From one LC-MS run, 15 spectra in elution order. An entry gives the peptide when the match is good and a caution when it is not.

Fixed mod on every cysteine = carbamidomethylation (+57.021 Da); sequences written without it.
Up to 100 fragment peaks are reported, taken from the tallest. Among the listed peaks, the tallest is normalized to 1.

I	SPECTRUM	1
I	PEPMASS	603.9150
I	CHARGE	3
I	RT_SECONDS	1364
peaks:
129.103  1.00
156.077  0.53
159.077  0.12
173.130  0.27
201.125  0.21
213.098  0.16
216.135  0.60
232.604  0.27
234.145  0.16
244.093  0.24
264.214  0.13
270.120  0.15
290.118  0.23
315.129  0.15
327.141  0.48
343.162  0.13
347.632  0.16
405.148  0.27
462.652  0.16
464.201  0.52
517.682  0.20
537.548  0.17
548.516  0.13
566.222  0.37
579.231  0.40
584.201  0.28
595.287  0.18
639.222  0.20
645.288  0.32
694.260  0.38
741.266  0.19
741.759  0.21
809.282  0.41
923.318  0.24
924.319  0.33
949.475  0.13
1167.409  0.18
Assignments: 156.077 -> y1; 213.098 -> y2; 270.120 -> y3; 327.141 -> y4; 464.201 -> y5; 232.604 -> y5^2; 579.231 -> y6; 290.118 -> y6^2; 694.260 -> y7; 347.632 -> y7^2; 809.282 -> y8; 405.148 -> y8^2; 924.319 -> y9; 462.652 -> y9^2; 1167.409 -> y11; 584.201 -> y11^2; 741.266 -> y14^2; 566.222 -> y16^3; 201.125 -> b2; 517.682 -> y10-H2O^2; 639.222 -> y12-H2O^2; 173.130 -> a2; 216.135 -> int. SK; 244.093 -> int. QD; 315.129 -> int. DAQ
Best match: ISKDAQDQDN[Deamidated]DDHGGGH
Match probability: 99%

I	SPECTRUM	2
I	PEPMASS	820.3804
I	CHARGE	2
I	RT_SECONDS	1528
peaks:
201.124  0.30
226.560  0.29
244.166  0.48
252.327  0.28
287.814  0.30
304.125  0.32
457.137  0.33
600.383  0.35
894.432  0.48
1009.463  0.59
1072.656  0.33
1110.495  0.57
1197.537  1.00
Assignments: 894.432 -> y9; 1009.463 -> y10; 1110.495 -> y11; 1197.537 -> y12; 201.124 -> b2
Best match: VTGNASTN[Deamidated]SGSATTTNR
Match probability: 90%

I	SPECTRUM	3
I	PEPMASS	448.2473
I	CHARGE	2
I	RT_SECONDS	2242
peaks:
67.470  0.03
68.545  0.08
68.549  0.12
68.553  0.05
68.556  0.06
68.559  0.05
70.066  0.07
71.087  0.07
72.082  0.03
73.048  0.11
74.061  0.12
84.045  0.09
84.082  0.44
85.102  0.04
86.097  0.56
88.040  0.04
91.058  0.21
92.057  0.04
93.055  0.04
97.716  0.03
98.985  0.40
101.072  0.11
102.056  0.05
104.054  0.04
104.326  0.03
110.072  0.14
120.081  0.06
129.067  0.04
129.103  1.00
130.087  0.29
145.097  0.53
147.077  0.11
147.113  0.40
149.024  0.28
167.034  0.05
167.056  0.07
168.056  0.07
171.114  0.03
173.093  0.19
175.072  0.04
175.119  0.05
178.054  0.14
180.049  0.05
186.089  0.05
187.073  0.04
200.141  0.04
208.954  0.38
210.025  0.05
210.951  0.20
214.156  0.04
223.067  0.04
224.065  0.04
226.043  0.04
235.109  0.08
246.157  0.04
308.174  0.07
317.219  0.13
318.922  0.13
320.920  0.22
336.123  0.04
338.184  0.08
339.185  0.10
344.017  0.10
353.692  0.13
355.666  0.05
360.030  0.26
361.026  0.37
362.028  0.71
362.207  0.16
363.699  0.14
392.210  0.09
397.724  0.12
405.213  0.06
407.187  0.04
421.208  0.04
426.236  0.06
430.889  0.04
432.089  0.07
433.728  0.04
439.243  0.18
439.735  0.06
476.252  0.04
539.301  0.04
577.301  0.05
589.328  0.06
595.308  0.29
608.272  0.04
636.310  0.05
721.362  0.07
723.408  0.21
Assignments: 147.113 -> y1; 317.219 -> y3; 595.308 -> y5; 723.408 -> y6; 362.207 -> y6^2; 397.724 -> y7^2; 173.093 -> b2; 636.310 -> b6; 129.103 -> y1-H2O; 130.087 -> y1-NH3; 577.301 -> y5-H2O; 353.692 -> y6-NH3^2; 74.061 -> a1; 145.097 -> a2; 439.243 -> parent-H2O^2; 439.735 -> parent-NH3^2; 336.123 -> int. YDG; 84.082 -> imm K-NH3; 86.097 -> imm L/I; 88.040 -> imm D
Best match: TAKYDGIK
Match probability: 99%

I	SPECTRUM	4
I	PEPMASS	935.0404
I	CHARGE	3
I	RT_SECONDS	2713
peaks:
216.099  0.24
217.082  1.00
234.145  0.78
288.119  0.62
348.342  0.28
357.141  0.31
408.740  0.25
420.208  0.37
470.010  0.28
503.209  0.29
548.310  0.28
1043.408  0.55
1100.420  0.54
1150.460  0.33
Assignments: 234.145 -> y2; 420.208 -> y4; 548.310 -> y5; 1100.420 -> y20^2; 217.082 -> b2; 288.119 -> b3; 503.209 -> b5; 357.141 -> b4-H2O; 216.099 -> int. SQ
Best match: TDASQVDGQDDTSEDDDNESEKADSK selected as M+2
Match probability: 90%

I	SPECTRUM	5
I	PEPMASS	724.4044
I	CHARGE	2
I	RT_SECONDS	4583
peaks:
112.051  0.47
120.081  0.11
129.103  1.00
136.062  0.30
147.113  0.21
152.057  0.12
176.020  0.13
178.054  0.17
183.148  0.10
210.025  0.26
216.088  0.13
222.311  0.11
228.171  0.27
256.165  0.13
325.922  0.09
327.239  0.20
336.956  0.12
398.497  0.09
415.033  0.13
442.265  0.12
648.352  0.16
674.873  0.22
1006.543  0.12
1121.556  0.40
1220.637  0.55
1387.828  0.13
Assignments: 147.113 -> y1; 648.352 -> y6; 1006.543 -> y10; 1220.637 -> y12; 674.873 -> y13^2; 228.171 -> b2; 327.239 -> b3; 442.265 -> b4; 129.103 -> y1-H2O
Best match: VKVN[Deamidated]GTTVTELGTK
Match probability: 90%

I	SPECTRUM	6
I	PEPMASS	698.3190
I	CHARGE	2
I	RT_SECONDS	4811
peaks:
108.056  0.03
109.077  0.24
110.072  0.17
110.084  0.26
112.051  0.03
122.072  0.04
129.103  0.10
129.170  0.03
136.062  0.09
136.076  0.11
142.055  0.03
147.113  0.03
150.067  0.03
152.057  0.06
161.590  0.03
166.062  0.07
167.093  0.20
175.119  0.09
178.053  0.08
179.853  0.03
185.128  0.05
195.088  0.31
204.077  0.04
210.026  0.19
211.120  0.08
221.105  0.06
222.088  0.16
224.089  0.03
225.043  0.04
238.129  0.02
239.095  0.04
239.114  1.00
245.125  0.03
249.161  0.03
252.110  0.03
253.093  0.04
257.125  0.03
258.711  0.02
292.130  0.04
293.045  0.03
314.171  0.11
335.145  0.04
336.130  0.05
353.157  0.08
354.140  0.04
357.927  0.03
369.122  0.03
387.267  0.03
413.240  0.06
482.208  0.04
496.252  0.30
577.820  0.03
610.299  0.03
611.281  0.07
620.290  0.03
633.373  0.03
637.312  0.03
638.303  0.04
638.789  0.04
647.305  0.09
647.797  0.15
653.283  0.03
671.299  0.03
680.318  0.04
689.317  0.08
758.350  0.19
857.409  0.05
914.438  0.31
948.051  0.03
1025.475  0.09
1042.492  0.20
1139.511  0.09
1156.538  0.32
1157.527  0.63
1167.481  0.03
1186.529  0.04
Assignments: 175.119 -> y1; 496.252 -> y4; 611.281 -> y5; 758.350 -> y6; 857.409 -> y7; 914.438 -> y8; 1042.492 -> y9; 1157.527 -> y10; 647.797 -> y11^2; 239.114 -> b2; 354.140 -> b3; 482.208 -> b4; 245.125 -> y2-NH3; 1025.475 -> y9-NH3; 1139.511 -> y10-H2O; 638.789 -> y11-H2O^2; 221.105 -> b2-H2O; 336.130 -> b3-H2O; 620.290 -> b6-H2O; 211.120 -> a2; 689.317 -> parent-H2O^2; 253.093 -> int. HN[Deamidated]; 110.072 -> imm H; 136.076 -> imm Y
Best match: THN[Deamidated]QGVFDAYSR
Match probability: 95%

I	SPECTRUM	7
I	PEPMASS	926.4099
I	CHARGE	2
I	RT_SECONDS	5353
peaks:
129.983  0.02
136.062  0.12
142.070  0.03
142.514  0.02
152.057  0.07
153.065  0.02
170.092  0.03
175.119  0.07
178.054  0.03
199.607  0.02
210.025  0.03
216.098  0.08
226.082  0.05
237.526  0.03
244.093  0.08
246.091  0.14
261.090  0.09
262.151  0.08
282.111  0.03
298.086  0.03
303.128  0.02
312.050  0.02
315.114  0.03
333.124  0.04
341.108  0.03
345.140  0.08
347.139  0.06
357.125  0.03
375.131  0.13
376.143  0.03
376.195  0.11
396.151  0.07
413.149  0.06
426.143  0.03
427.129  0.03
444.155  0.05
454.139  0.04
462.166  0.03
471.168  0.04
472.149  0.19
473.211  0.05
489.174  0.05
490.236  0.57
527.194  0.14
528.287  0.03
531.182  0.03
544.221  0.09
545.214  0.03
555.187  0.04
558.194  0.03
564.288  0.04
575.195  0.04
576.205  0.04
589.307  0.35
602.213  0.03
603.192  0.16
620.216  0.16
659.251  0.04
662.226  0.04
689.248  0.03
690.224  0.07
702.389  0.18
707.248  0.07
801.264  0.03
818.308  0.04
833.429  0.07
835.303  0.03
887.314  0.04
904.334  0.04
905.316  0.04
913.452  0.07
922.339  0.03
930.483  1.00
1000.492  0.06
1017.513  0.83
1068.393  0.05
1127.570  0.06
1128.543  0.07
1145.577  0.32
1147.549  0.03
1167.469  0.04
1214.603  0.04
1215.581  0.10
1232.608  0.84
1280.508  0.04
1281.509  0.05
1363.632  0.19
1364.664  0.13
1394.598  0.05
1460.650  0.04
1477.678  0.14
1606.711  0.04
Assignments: 175.119 -> y1; 262.151 -> y2; 376.195 -> y3; 490.236 -> y4; 589.307 -> y5; 702.389 -> y6; 833.429 -> y7; 930.483 -> y8; 1017.513 -> y9; 1145.577 -> y10; 1232.608 -> y11; 1363.632 -> y12; 1477.678 -> y13; 1606.711 -> y14; 246.091 -> b3; 375.131 -> b4; 489.174 -> b5; 620.216 -> b6; 707.248 -> b7; 835.303 -> b8; 922.339 -> b9; 473.211 -> y4-NH3; 913.452 -> y8-NH3; 1000.492 -> y9-NH3; 1127.570 -> y10-H2O; 1128.543 -> y10-NH3; 564.288 -> y10-H2O^2; 1214.603 -> y11-H2O; 1215.581 -> y11-NH3; 1460.650 -> y13-NH3; 357.125 -> b4-H2O; 471.168 -> b5-H2O; 472.149 -> b5-NH3; 602.213 -> b6-H2O; 603.192 -> b6-NH3; 689.248 -> b7-H2O; 690.224 -> b7-NH3; 904.334 -> b9-H2O; 905.316 -> b9-NH3; 347.139 -> a4; 216.098 -> int. SQ; 226.082 -> int. EN-H2O; 244.093 -> int. EN; 261.090 -> int. ME; 303.128 -> int. SQS; 315.114 -> int. NMS-H2O; 333.124 -> int. NMS; 462.166 -> int. ENMS
Best match: GGMENMSQSPMLVNNSR
Match probability: 99%

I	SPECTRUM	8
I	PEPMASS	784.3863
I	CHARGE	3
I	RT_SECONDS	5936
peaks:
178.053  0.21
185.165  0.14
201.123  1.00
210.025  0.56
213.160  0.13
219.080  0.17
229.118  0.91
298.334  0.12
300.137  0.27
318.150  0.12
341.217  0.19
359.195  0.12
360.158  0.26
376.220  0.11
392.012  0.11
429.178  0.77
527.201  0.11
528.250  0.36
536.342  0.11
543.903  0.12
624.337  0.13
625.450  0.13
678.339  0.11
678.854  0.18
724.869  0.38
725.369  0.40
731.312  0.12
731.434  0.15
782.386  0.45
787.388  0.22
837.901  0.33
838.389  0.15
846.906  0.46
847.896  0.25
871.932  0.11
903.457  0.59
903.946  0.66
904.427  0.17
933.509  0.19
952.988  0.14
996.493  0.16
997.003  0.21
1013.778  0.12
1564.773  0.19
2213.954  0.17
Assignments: 376.220 -> y3; 731.434 -> y6; 933.509 -> y8; 724.869 -> y14^2; 782.386 -> y15^2; 846.906 -> y16^2; 903.457 -> y17^2; 952.988 -> y18^2; 996.493 -> y19^2; 229.118 -> b2; 360.158 -> b3; 359.195 -> y3-NH3; 837.901 -> y16-H2O^2; 838.389 -> y16-NH3^2; 429.178 -> b4-H2O; 528.250 -> b5-H2O; 201.123 -> a2; 185.165 -> int. VI-CO; 213.160 -> int. VI; 219.080 -> int. MS; 300.137 -> int. MSV-H2O; 318.150 -> int. MSV; 725.369 -> y14^2 13C; 997.003 -> y19^2 13C
Best match: DIMSVIEN[Deamidated]GGTTAQSDKQVQTK
Match probability: 90%

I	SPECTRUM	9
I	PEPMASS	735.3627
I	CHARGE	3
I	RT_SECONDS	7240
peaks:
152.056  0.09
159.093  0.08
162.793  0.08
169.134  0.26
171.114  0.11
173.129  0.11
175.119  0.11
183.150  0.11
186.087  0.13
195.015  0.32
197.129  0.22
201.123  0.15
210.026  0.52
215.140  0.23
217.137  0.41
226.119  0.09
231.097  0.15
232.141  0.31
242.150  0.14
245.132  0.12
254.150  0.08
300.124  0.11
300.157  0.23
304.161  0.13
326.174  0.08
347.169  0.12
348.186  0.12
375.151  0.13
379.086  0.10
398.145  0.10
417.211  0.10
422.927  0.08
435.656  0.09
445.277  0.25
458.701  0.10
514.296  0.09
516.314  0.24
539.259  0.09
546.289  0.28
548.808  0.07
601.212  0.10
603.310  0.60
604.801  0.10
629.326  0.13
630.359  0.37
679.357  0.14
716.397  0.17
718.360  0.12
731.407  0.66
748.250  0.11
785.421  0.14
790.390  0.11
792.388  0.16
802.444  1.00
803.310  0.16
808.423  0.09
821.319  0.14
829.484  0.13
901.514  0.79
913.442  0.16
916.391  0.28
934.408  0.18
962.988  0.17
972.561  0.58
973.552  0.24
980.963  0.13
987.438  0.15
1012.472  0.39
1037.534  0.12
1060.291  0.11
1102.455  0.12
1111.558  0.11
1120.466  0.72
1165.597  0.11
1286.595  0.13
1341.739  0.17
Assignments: 175.119 -> y1; 232.141 -> y2; 347.169 -> y3; 679.357 -> y6; 245.132 -> b2; 790.390 -> y7-NH3; 217.137 -> a2; 159.093 -> imm W
Best match: MLETNKNHATAWQGFKN[Deamidated]GR
Match probability: 80%
Close rivals: something else 20%

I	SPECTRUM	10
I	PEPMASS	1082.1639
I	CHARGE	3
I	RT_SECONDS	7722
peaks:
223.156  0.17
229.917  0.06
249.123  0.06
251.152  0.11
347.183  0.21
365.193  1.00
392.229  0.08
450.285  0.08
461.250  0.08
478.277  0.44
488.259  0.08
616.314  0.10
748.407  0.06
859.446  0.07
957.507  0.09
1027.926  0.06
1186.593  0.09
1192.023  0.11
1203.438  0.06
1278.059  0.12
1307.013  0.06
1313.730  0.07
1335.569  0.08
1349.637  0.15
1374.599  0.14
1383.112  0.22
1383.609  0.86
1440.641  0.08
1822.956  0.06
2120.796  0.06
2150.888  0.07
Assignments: 488.259 -> y4; 616.314 -> y5; 957.507 -> y8; 1186.593 -> y10; 1349.637 -> y11; 1192.023 -> y21^2; 1278.059 -> y23^2; 1383.609 -> y25^2; 365.193 -> b3; 478.277 -> b4; 1374.599 -> y25-H2O^2; 347.183 -> b3-H2O; 461.250 -> b4-NH3; 450.285 -> a4; 223.156 -> int. IH-CO; 251.152 -> int. IH
Best match: NIHIPNGDADDM[Oxidation]NAEASIYNDVLEQQGQR selected as M+1
Match probability: 85%
Close rivals: something else 15%

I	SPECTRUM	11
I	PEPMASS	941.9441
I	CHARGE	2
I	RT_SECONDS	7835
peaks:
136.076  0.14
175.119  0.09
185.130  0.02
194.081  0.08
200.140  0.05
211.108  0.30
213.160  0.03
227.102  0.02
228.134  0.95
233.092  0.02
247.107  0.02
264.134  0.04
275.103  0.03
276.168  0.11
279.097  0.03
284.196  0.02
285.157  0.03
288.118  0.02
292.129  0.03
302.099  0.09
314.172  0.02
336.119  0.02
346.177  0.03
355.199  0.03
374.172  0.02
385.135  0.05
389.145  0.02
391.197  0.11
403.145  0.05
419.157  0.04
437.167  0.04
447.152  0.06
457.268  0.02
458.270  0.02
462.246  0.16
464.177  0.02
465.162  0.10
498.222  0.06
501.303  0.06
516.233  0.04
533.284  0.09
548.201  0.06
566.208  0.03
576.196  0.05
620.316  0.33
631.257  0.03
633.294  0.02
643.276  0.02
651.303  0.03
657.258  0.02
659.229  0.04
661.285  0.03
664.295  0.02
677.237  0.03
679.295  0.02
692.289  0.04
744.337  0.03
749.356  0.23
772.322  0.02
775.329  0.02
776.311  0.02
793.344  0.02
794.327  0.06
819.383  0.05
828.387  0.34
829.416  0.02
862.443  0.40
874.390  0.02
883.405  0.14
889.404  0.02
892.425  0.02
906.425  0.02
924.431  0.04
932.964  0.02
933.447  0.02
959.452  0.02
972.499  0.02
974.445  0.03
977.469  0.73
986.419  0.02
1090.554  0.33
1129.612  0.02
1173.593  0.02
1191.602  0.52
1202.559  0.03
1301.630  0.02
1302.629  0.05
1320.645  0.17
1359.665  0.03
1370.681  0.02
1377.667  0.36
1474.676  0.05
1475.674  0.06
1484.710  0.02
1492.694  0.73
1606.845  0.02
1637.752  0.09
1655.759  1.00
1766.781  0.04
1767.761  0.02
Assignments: 175.119 -> y1; 276.168 -> y2; 462.246 -> y3; 533.284 -> y4; 620.316 -> y5; 749.356 -> y6; 862.443 -> y7; 977.469 -> y8; 1090.554 -> y9; 1191.602 -> y10; 1320.645 -> y11; 1377.667 -> y12; 1492.694 -> y13; 1655.759 -> y14; 828.387 -> y14^2; 228.134 -> b2; 391.197 -> b3; 692.289 -> b6; 793.344 -> b7; 906.425 -> b8; 959.452 -> y8-H2O; 1173.593 -> y10-H2O; 1302.629 -> y11-H2O; 1359.665 -> y12-H2O; 1474.676 -> y13-H2O; 1475.674 -> y13-NH3; 1637.752 -> y14-H2O; 819.383 -> y14-H2O^2; 1766.781 -> y15-NH3; 883.405 -> y15-H2O^2; 211.108 -> b2-NH3; 374.172 -> b3-NH3; 775.329 -> b7-H2O; 776.311 -> b7-NH3; 889.404 -> b8-NH3; 200.140 -> a2; 664.295 -> a6; 264.134 -> int. QY-CO; 279.097 -> int. YN[Deamidated]; 288.118 -> int. GET; 292.129 -> int. QY; 302.099 -> int. N[Deamidated]GE; 336.119 -> int. YN[Deamidated]G; 403.145 -> int. N[Deamidated]GET; 464.177 -> int. QYN[Deamidated]G; 465.162 -> int. YN[Deamidated]GE; 136.076 -> imm Y
Best match: VQYN[Deamidated]GETIDLESAWTR
Match probability: 99%

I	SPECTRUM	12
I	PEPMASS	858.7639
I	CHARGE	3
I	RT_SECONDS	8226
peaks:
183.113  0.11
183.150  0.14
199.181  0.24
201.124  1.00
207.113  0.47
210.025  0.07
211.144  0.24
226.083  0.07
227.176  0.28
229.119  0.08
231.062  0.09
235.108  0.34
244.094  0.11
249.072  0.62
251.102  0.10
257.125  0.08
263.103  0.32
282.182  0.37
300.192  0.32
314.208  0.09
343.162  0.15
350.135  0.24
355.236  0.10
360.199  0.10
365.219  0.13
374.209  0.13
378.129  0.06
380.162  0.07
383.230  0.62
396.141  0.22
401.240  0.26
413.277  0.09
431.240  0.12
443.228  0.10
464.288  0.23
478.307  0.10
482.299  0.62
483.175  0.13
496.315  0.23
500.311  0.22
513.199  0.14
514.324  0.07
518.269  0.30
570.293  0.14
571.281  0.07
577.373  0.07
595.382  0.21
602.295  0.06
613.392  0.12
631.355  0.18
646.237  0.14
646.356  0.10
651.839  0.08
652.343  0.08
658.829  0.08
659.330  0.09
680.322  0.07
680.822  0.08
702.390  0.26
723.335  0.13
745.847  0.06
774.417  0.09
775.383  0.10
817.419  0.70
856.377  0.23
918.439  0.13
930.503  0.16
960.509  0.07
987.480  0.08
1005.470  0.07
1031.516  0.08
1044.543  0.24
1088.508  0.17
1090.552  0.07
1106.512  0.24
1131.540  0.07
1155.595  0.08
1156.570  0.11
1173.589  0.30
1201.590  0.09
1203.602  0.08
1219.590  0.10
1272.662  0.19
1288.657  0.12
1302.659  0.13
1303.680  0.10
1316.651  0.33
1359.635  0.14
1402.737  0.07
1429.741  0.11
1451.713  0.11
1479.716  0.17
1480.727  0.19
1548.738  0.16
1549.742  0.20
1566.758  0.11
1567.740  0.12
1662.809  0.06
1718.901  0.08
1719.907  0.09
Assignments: 249.072 -> y2; 396.141 -> y3; 483.175 -> y4; 646.237 -> y5; 856.377 -> y7; 201.124 -> b2; 300.192 -> b3; 401.240 -> b4; 500.311 -> b5; 613.392 -> b6; 1718.901 -> b16; 231.062 -> y2-H2O; 378.129 -> y3-H2O; 183.113 -> b2-H2O; 282.182 -> b3-H2O; 383.230 -> b4-H2O; 482.299 -> b5-H2O; 595.382 -> b6-H2O; 314.208 -> int. TVL; 350.135 -> int. SFD; 374.209 -> int. PLY; 413.277 -> int. VTVL; 513.199 -> int. YSFD; 723.335 -> int. PLYSFD; 1719.907 -> b16 13C
Best match: TVVTVLPSN[Deamidated]GERYLSTPLYSFDD
Match probability: 50%
Close rivals: TVVTVLPSNGERYLSTPLYSFDD selected as M+1 40%
The 1 Da shift has two readings: isotope or deamidation.

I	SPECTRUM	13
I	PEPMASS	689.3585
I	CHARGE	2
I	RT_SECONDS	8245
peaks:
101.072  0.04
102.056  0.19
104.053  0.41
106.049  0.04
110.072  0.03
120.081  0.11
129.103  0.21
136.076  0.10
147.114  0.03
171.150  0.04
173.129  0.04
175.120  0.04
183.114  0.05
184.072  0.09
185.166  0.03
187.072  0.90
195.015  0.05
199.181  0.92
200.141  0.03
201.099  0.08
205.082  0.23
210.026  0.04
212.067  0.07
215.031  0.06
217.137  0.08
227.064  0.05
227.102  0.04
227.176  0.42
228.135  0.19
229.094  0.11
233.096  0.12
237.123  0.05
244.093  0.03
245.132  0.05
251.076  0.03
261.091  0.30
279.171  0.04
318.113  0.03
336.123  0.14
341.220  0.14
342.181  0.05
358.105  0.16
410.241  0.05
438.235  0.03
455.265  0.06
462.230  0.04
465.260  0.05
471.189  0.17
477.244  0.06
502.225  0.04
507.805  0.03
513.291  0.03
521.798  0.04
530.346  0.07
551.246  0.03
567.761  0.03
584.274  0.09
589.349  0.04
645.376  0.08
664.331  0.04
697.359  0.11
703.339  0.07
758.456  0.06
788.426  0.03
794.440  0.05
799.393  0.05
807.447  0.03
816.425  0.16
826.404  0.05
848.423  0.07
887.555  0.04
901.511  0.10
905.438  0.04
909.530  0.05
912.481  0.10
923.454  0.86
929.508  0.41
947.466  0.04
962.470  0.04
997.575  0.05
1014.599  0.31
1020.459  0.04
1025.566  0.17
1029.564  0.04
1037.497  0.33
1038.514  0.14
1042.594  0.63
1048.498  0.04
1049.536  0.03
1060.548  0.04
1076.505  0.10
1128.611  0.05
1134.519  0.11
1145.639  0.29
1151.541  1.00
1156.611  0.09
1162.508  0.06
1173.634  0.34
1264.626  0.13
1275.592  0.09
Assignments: none made
Best match: no reliable match

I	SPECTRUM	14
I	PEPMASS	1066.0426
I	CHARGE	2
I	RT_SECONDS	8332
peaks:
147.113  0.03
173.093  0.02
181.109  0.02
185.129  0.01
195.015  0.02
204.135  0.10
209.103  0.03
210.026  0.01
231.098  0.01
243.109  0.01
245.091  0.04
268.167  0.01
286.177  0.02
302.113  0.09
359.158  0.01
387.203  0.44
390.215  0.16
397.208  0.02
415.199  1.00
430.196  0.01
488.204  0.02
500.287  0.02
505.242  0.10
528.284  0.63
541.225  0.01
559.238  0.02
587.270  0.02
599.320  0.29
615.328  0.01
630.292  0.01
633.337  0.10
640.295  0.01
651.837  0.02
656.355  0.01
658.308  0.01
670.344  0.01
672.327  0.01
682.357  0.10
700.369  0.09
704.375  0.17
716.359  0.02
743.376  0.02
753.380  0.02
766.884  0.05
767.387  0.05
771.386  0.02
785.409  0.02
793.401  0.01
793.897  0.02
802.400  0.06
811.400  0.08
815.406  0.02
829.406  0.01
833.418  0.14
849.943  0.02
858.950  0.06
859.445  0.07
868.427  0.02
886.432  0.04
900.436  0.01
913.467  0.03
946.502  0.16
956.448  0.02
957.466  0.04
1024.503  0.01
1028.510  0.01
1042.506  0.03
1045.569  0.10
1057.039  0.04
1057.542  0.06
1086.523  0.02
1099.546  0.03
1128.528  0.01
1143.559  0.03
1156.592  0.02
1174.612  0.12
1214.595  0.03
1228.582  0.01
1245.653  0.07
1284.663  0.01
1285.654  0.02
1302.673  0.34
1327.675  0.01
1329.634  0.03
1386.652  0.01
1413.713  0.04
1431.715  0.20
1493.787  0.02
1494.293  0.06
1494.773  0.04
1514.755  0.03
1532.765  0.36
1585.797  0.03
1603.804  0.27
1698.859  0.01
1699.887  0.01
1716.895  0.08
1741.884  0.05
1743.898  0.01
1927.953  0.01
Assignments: 147.113 -> y1; 204.135 -> y2; 390.215 -> y3; 505.242 -> y4; 633.337 -> y5; 704.375 -> y6; 833.418 -> y7; 946.502 -> y8; 1045.569 -> y9; 1174.612 -> y10; 1245.653 -> y11; 1302.673 -> y12; 651.837 -> y12^2; 1431.715 -> y13; 716.359 -> y13^2; 1532.765 -> y14; 766.884 -> y14^2; 1603.804 -> y15; 802.400 -> y15^2; 1716.895 -> y16; 858.950 -> y16^2; 245.091 -> b2; 302.113 -> b3; 415.199 -> b4; 528.284 -> b5; 599.320 -> b6; 700.369 -> b7; 829.406 -> b8; 886.432 -> b9; 957.466 -> b10; 1086.523 -> b11; 1741.884 -> b17; 1927.953 -> b18; 615.328 -> y5-H2O; 815.406 -> y7-H2O; 1156.592 -> y10-H2O; 1284.663 -> y12-H2O; 1285.654 -> y12-NH3; 1413.713 -> y13-H2O; 1514.755 -> y14-H2O; 1585.797 -> y15-H2O; 793.401 -> y15-H2O^2; 793.897 -> y15-NH3^2; 1698.859 -> y16-H2O; 849.943 -> y16-H2O^2; 682.357 -> b7-H2O; 811.400 -> b8-H2O; 868.427 -> b9-H2O; 387.203 -> a4; 500.287 -> a5; 1057.039 -> parent-H2O^2; 173.093 -> int. AT; 185.129 -> int. LA; 231.098 -> int. TE; 268.167 -> int. LAT-H2O; 286.177 -> int. LAT; 359.158 -> int. ATEG; 767.387 -> y14^2 13C; 859.445 -> y16^2 13C; 1057.542 -> parent-H2O^2 13C
Best match: FN[Ammonia-loss]GILATEGAEVLEAKDWGK
Match probability: 70%
Close rivals: something else 30%

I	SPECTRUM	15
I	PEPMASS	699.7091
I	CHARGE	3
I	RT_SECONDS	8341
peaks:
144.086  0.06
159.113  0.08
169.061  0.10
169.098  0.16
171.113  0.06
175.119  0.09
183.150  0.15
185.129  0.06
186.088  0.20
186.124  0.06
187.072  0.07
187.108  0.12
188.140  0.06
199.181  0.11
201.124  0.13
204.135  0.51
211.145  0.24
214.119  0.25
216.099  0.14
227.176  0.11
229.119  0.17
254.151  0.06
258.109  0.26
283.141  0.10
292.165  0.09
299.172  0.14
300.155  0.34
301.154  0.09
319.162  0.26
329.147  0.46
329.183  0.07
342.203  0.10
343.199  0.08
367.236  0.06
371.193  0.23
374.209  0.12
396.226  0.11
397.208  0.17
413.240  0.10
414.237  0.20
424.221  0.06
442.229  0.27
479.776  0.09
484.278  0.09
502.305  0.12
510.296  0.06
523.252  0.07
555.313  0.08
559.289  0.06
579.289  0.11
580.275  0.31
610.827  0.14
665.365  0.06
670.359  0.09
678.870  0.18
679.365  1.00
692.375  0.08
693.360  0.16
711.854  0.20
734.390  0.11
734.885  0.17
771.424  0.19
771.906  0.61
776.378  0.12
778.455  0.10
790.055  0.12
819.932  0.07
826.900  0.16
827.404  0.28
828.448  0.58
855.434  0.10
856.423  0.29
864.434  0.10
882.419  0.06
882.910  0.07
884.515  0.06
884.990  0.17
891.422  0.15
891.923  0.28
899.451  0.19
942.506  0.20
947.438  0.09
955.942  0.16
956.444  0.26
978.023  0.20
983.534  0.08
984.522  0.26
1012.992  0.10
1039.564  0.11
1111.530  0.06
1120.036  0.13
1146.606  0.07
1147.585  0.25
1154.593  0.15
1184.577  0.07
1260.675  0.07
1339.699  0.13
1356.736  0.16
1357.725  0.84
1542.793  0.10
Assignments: 204.135 -> y2; 319.162 -> y3; 523.252 -> y5; 580.275 -> y6; 693.360 -> y7; 856.423 -> y8; 984.522 -> y9; 1147.585 -> y10; 1260.675 -> y11; 1357.725 -> y12; 679.365 -> y12^2; 1542.793 -> y14; 771.906 -> y14^2; 828.448 -> y15^2; 884.990 -> y16^2; 942.506 -> y17^2; 978.023 -> y18^2; 214.119 -> b3; 329.147 -> b4; 442.229 -> b5; 555.313 -> b6; 187.108 -> y2-NH3; 301.154 -> y3-H2O; 734.885 -> y13-NH3^2; 819.932 -> y15-NH3^2; 424.221 -> b5-H2O; 186.124 -> a3; 414.237 -> a5; 171.113 -> int. LG; 183.150 -> int. PL-CO; 186.088 -> int. GQ; 187.072 -> int. AD; 199.181 -> int. LL-CO; 201.124 -> int. DL-CO; 211.145 -> int. PL; 227.176 -> int. LL; 229.119 -> int. DL; 258.109 -> int. AAD; 283.141 -> int. GQP; 292.165 -> int. YK; 299.172 -> int. LGQ; 300.155 -> int. ADL; 342.203 -> int. DLL; 371.193 -> int. AADL; 374.209 -> int. PLY; 396.226 -> int. LGQP; 413.240 -> int. ADLL; 502.305 -> int. PLYK; 665.365 -> int. PLYKY; 778.455 -> int. PLYKYL
Best match: AAADLLGQPLYKYLGGFN[Deamidated]GK
Match probability: 99%

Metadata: Sample origin: Staphylococcus aureus. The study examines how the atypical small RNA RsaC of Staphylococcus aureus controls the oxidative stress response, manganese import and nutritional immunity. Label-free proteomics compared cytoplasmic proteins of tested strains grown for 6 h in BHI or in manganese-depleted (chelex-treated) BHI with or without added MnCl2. Recorded for this sample: material: cytoplasmic proteins; method: label-free nanoLC-MS/MS. The sample was digested using trypsin.